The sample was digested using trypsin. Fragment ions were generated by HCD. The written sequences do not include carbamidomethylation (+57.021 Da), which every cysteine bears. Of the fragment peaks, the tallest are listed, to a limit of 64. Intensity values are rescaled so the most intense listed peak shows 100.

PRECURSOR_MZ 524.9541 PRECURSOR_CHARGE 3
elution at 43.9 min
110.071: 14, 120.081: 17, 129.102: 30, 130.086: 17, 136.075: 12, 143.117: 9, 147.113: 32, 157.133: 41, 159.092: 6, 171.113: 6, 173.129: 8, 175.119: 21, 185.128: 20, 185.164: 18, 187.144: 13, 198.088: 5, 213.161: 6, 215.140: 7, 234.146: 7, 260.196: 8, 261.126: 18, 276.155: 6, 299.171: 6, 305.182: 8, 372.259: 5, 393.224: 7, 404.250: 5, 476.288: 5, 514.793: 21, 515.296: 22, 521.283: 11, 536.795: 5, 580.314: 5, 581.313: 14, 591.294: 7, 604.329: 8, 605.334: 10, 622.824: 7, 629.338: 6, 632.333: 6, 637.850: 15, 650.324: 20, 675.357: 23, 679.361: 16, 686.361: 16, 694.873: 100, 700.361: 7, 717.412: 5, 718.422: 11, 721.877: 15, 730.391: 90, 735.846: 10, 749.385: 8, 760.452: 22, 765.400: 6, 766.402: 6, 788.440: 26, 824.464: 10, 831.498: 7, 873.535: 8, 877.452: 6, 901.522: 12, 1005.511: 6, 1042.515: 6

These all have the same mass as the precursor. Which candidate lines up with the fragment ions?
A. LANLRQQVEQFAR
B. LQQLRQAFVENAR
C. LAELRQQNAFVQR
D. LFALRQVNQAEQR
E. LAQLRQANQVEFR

Candidate A. In terms of matched b and y ions, the counts are 12 for A, 2 for B, 4 for C, 2 for D and 4 for E.

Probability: 0.90
Ion assignments:
* 694.87 = y11(2+)
* 730.39 = y12(2+)
* 157.13 = a2
* 175.12 = y1
* 185.13 = b2
* 650.32 = y5
* 120.08 = Imm-F
* 686.36 = y11-NH3(2+)
* 721.88 = y12-NH3(2+)
* 637.85 = y10(2+)
* 581.31 = y9(2+)
* 521.28 = y4
* 393.22 = y3
* 299.17 = b3
* 877.45 = y7
* 629.34 = y10-NH3(2+)
* 1005.51 = y8